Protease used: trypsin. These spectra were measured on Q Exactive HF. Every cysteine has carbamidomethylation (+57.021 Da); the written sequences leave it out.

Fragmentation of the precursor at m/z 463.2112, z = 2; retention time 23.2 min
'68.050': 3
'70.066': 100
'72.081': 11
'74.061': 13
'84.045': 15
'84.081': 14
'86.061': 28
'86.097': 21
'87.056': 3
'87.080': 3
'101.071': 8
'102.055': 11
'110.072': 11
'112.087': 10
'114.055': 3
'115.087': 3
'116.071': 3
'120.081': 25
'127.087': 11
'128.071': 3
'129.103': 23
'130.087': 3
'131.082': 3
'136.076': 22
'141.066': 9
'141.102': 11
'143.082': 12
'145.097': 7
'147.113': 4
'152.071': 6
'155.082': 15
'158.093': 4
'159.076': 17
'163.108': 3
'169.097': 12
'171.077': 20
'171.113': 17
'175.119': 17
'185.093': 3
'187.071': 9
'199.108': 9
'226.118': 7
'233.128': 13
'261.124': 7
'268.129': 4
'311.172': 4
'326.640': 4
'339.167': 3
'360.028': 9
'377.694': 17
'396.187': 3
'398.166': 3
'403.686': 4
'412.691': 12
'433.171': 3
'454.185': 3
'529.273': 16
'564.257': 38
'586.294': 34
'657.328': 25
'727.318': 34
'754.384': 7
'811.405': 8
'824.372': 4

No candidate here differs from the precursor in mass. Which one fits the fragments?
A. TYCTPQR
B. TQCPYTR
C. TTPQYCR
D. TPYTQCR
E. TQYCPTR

Result: D, TPYTQCR. b and y ions matched in the spectrum: 3 for A, 3 for B, 3 for C, 6 for D and 3 for E.

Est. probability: 95%
Fragment matches: 70.066 imm P, 74.061 a1, 84.045 imm Q-NH3, 101.071 imm Q, 112.087 imm R-NH3, 136.076 imm Y, 158.093 y1-NH3, 171.113 a2, 175.119 y1, 199.108 b2, 403.686 y6-H2O²⁺, 412.691 y6²⁺, 564.257 y4, 727.318 y5, 824.372 y6